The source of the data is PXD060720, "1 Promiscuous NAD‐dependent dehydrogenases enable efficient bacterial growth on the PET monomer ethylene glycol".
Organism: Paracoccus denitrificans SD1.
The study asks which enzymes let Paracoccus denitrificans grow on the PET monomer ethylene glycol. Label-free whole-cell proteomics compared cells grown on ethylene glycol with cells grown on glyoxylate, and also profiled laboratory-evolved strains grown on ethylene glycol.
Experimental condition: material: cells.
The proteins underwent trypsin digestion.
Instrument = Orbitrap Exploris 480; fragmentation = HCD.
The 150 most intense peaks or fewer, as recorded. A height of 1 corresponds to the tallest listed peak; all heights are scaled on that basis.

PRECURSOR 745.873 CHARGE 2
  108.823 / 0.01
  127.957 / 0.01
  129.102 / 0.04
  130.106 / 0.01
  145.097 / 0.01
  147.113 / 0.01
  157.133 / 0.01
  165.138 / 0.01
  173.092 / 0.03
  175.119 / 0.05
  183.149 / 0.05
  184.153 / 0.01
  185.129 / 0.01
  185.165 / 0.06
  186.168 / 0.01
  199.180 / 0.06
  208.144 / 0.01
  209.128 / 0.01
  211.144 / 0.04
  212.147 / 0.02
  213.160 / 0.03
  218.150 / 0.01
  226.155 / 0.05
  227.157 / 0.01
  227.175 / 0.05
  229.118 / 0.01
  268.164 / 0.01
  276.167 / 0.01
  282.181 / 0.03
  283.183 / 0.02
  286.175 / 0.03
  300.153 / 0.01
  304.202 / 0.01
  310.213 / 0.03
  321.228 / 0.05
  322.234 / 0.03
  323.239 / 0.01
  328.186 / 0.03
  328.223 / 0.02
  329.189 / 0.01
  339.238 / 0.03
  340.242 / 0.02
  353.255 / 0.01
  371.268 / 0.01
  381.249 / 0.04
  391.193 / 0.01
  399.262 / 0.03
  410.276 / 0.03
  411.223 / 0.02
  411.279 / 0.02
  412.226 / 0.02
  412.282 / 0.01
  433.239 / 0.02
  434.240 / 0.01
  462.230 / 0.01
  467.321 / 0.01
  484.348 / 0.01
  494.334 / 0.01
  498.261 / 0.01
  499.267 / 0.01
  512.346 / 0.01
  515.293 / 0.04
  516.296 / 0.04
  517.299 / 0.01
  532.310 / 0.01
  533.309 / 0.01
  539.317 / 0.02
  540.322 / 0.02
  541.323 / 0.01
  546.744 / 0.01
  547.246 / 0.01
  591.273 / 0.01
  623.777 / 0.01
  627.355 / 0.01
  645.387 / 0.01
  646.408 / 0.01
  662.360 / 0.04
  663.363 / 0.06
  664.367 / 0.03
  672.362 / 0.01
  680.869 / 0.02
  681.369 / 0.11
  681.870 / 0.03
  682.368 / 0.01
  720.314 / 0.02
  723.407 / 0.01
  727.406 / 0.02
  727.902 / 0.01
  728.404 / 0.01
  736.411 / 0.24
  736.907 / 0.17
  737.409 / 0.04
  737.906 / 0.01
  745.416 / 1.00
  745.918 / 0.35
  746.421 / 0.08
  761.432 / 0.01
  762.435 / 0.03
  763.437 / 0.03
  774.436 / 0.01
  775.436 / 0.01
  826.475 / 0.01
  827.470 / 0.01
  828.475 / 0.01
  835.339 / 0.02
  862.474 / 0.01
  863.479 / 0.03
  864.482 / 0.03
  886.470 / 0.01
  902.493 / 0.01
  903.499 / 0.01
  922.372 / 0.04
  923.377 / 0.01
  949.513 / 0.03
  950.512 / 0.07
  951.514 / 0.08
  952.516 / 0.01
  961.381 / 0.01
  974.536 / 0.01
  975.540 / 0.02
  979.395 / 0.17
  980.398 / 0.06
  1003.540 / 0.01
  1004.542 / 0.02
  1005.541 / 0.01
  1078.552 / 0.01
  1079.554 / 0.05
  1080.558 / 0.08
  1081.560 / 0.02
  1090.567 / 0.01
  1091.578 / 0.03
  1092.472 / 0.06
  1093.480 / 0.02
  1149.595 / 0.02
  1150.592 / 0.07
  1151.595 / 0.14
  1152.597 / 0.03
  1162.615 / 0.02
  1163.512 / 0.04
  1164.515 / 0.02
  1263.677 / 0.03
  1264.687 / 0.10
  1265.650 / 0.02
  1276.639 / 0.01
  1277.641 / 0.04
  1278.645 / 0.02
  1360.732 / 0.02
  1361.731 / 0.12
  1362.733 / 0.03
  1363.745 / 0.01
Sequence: LLTALGSDEEATDR
Estimated confidence: 0.99
Mods: none; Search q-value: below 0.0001; Species: Paracoccus denitrificans; Neutral mass: 1489.731 Da; Order not fixed by the main ion series: T12-D13
Peak annotations:
| m/z | ion |
|---|---|
| 175.119 | y1+ |
| 199.180 | a2+ |
| 227.175 | b2+ |
| 268.164 | internal-LTA-H2O |
| 286.175 | internal-LTA |
| 310.213 | b3-H2O+ |
| 328.223 | b3+ |
| 371.268 | a4+ |
| 381.249 | b4-H2O+ |
| 391.193 | y3+ |
| 399.262 | b4+ |
| 462.230 | y4+ |
| 484.348 | a5+ |
| 494.334 | b5-H2O+ |
| 512.346 | b5+ |
| 546.744 | y10++ |
| 547.246 | y10++ iso1 |
| 591.273 | y5+ |
| 623.777 | y12-H2O++ |
| 720.314 | y6+ |
| 835.339 | y7+ |
| 922.372 | y8+ |
| 923.377 | y8+ iso1 |
| 961.381 | y9-H2O+ |
| 979.395 | y9+ |
| 980.398 | y9+ iso1 |
| 1092.472 | y10+ |
| 1093.480 | y10+ iso1 |
| 1163.512 | y11+ |
| 1164.515 | y11+ iso1 |
Probable second peptide in the scan: KPLAESTVFPAATR (2+, m/z 744.41): b2+ 226.155, y2+ 276.167, b3+ 339.238, b4+ 410.276, y5+ 515.293, b5+ 539.317, y6+ 662.360, y7+ 761.432, y8+ 862.474, y9+ 949.513, y10+ 1078.552, y11+ 1149.595